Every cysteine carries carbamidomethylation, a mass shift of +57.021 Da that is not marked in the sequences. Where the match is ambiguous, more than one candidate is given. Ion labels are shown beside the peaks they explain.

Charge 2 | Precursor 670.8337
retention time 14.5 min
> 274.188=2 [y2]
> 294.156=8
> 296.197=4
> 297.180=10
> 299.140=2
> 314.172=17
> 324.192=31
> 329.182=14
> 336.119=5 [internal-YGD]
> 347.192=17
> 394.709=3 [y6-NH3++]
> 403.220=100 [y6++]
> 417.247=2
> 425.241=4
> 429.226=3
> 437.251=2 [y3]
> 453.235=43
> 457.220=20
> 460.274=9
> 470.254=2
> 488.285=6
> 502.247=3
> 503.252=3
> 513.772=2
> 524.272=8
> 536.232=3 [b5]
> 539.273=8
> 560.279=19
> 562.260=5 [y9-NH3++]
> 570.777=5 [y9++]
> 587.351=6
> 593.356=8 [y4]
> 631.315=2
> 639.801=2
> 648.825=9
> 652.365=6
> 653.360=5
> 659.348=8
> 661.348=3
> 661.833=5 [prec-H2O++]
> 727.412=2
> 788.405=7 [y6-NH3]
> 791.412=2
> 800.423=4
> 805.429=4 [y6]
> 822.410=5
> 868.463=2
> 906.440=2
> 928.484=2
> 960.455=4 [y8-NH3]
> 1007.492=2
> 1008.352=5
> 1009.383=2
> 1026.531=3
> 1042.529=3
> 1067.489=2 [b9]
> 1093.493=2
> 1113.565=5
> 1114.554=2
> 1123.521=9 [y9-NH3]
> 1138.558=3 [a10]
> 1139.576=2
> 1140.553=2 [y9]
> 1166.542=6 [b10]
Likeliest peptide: TVYGDPDRYVR (confidence 99%)
Mods: none | Calculated mass: 1339.6521 Da | Precursor error: +0.6 ppm | Explained intensity: 35% | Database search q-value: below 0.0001 | Measured neutral mass: 1339.653 Da | Order taken from the database: T1-V2, Y3-D5, P6-D7

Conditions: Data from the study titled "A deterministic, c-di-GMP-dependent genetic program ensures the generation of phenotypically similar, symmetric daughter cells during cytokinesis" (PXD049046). The biological material was derived from Myxococcus xanthus. Recorded for this sample: material: cells; treatment: biotin 100 µM and cephalexin 35 µg/ml; time: 4 h; medium: 1% CTT liquid medium; extract: streptavidin enrichment of biotinylated proteins, on-bead tryptic digest. Proteolytic enzyme: trypsin. For these measurements the instrument was Orbitrap Exploris 480 and fragmentation was done by HCD.